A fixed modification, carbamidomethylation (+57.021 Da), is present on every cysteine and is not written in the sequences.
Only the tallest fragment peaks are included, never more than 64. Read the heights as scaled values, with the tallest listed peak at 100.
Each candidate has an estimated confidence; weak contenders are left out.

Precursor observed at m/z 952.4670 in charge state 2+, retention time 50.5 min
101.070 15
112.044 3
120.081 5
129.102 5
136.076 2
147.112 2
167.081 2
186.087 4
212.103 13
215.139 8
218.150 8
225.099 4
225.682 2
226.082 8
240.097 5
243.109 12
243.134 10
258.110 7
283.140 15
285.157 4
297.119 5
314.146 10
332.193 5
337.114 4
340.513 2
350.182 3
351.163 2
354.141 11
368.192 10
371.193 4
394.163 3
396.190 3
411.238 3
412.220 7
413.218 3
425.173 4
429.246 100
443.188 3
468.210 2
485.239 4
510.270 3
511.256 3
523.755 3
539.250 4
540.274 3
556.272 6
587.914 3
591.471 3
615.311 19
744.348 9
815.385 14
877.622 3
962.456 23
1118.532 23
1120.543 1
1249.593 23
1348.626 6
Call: LEQNAVMGVFAEGEPNAK
Match confidence: 99%
PTMs: none | Elemental formula: C82H130N22O28S | Monoisotopic mass: 1902.9146 Da | Error: +2.6 ppm | Matched intensity: 80% | Cleavages seen: 14 of 17 | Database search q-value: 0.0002 | Protein: ABC transporter substrate-binding protein (TPE_1665, S5ZNJ6) | Precursor neutral mass: 1902.919 Da | Stretches of unproven order: L1-E2, G8-V9, G13-E14
Marked peaks:
- y(1), 147.112
- y(2), 218.150
- y(3), 332.193
- y(4), 429.246
- y(6), 615.311
- y(7), 744.348
- y(8), 815.385
- y(9), 962.456
- y(11), 1118.532
- y(12), 1249.593
- b(2), 243.134
- b(3), 371.193
- b(4), 485.239
- b(5), 556.272
- y(1)-H2O, 129.102
- y(4)-H2O, 411.238
- y(4)-NH3, 412.220
- y(5)-H2O, 540.274
- b(4)-NH3, 468.210
- b(5)-NH3, 539.250
- a(2), 215.139
- internal NA, 186.087
- internal PN, 212.103
- internal EQ-H2O, 240.097
- internal QN, 243.109
- internal EQ, 258.110
- internal PNA, 283.140
- internal NAV, 285.157
- internal QNA, 314.146
- internal EQNA, 443.188
- Imm-Q, 101.070
- Imm-F, 120.081

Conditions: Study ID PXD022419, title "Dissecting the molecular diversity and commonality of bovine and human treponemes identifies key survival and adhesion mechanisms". Sample conditions: organism: Treponema pedis; material: cell pellet. The peptides result from digestion with trypsin. Data acquired on Q Exactive.